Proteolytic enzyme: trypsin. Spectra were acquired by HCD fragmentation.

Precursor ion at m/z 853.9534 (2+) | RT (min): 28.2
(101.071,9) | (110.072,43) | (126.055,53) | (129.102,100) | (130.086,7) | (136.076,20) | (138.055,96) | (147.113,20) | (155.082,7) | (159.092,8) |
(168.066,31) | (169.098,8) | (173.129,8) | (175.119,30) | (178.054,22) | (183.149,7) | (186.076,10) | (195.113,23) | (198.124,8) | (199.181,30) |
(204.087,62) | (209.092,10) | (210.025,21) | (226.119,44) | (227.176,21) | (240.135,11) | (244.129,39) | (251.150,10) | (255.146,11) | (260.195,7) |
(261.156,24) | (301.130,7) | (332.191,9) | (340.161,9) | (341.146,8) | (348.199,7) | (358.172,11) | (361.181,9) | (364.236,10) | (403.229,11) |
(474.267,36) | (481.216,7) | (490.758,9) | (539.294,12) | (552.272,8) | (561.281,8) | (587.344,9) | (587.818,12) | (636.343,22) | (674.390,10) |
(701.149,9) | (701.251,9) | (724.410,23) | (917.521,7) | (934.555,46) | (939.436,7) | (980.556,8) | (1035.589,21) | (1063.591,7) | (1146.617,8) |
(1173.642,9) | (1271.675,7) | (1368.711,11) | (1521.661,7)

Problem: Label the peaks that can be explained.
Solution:
101.071: immonium Q
110.072: immonium H
129.102: y1-H2O
130.086: y1-NH3
147.113: y1
159.092: immonium W
226.119: b2-H2O
244.129: b2
261.156: y2
332.191: y3
340.161: b3-H2O
341.146: b3-NH3
358.172: b3
364.236: internal LHI
403.229: y4
474.267: y5
552.272: b9-NH3(2+)
724.410: y7
917.521: y9-NH3
934.555: y9
1035.589: y10
1146.617: y11-NH3

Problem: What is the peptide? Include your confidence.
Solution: DKNWQTPLHIAAANK (almost certain, 99%)

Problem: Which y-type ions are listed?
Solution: y1, y2, y3, y4, y5, y7, y9 and y10.

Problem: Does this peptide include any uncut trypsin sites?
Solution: The number of missed sites is 1: after K2.

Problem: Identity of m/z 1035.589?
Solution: m/z 1035.589 is y10: the last 10 residues (TPLHIAAANK), charge 1+.